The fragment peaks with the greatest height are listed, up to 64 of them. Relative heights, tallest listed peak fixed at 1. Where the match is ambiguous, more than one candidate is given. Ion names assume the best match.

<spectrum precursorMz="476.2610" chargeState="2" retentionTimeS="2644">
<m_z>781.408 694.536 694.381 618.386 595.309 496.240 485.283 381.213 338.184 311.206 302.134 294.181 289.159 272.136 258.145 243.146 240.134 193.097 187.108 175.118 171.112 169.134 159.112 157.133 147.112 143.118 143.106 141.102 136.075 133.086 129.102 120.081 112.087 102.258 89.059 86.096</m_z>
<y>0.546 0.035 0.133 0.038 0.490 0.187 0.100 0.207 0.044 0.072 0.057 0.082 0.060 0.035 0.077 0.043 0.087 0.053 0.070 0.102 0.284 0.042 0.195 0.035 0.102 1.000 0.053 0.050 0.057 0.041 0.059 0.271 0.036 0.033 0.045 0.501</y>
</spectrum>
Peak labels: [(86.096, "immonium L/I"), (120.081, "immonium F"), (129.102, "y1-18"), (143.118, "a2"), (147.112, "y1"), (159.112, "int SV-28"), (171.112, "b2"), (187.108, "int SV"), (240.134, "b3-18"), (258.145, "b3"), (294.181, "y2"), (302.134, "int VDS"), (381.213, "y3"), (496.240, "y4"), (595.309, "y5"), (694.381, "y6"), (781.408, "y7")]
Interpretation: GLSVVDSFK
Probability correct: 99%
Elemental formula: C43H70N10O14
Monoisotopic mass: 950.5073 Da
Mass error: +0.2 ppm
Matched intensity: 82%
Backbone bonds with an ion: 7 of 8
Observed mass: 950.507 Da

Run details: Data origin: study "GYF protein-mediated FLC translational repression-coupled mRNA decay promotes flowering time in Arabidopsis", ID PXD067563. Organism: Arabidopsis thaliana. The sample: material: seedlings; time: 1 week old; genotype: wild type; treatment: GFP-Trap pull-down; extract: GFP-Trap immunoprecipitate, on-bead digest. Protein cleavage by trypsin. MS2 spectra: HCD, acquired on Orbitrap Eclipse.